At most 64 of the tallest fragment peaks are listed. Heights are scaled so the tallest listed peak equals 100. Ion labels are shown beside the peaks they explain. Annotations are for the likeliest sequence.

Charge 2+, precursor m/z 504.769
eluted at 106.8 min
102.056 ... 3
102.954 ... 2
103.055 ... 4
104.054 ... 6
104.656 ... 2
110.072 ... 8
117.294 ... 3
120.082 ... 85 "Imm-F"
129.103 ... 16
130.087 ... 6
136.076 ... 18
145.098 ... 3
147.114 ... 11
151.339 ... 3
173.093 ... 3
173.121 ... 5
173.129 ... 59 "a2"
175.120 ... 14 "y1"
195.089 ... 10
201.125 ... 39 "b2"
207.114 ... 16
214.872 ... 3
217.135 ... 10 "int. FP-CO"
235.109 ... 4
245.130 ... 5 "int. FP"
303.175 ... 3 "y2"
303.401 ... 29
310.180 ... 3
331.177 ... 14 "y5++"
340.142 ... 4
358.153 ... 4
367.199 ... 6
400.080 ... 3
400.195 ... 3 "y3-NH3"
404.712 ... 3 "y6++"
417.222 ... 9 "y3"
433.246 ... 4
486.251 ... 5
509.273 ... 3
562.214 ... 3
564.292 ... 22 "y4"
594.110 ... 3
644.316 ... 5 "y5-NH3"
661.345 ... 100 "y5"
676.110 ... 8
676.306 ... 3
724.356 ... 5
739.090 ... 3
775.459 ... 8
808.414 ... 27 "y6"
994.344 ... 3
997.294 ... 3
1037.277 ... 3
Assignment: SLFPFNQR
Reliability: high
Chemical formula: C47H69N13O12
Matched intensity: 64%
Protein: Aconitate hydratase, mitochondrial (mAcon1, Q9VIE8)
Protein positions: 302-309
Organism: Drosophila melanogaster
Measured neutral mass: 1007.523 Da
Termini: one end was not made by the enzyme

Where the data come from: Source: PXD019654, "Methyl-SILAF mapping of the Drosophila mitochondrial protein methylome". The sample under study is from Drosophila melanogaster. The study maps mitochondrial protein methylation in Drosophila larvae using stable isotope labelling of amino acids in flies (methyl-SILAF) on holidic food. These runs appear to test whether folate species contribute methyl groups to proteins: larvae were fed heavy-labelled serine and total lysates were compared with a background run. Protease: trypsin. The method of fragmentation was HCD.